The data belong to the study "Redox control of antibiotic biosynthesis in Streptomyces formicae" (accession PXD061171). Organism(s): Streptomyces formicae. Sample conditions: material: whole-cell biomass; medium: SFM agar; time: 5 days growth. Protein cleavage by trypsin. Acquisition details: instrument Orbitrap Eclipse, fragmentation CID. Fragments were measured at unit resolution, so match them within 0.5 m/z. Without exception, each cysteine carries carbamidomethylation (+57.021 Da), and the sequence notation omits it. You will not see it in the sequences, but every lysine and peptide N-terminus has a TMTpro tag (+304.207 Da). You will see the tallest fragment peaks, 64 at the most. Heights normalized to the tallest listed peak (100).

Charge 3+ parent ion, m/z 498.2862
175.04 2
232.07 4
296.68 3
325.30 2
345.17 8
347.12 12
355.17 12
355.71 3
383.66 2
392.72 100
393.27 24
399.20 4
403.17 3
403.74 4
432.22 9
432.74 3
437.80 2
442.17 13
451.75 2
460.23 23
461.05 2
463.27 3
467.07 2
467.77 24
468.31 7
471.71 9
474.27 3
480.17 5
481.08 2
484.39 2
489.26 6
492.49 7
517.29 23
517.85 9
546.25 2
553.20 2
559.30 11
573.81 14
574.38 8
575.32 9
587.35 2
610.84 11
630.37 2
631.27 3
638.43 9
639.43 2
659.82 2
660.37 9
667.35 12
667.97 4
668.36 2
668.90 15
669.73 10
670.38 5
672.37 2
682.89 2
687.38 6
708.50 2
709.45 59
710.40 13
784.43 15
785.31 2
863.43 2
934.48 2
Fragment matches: [(175.04, "y1 +R"), (232.07, "y2 +G"), (347.12, "y3 +D"), (460.23, "y4 +L"), (559.30, "y5 +V"), (630.37, "y6 +A"), (687.38, "y7 +G"), (784.43, "y8 +P"), (392.72, "y8²⁺"), (468.31, "b1 +Y"), (638.43, "b3 +LG"), (709.45, "b4 +A"), (355.17, "b4²⁺"), (863.43, "b6 +PG"), (432.22, "b6²⁺"), (934.48, "b7 +A"), (467.77, "b7²⁺"), (517.29, "b8²⁺ +V"), (573.81, "b9²⁺ +L"), (659.82, "b11²⁺ +DG"), (442.17, "y4-H2O"), (670.38, "y7-NH3"), (461.05, "y4 iso1"), (639.43, "b3 iso1"), (710.40, "b4 iso1"), (785.31, "y8 iso1")]
Best match: YLGAPGAVLDGR, confident, 99%
Mods: only the fixed ones
Molecular formula: C61[13C]7H110N16[15N]2O19
Cleavages seen: 10 of 11
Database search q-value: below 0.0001
Protein's organism: Streptomyces formicae
Measured neutral mass: 1491.837 Da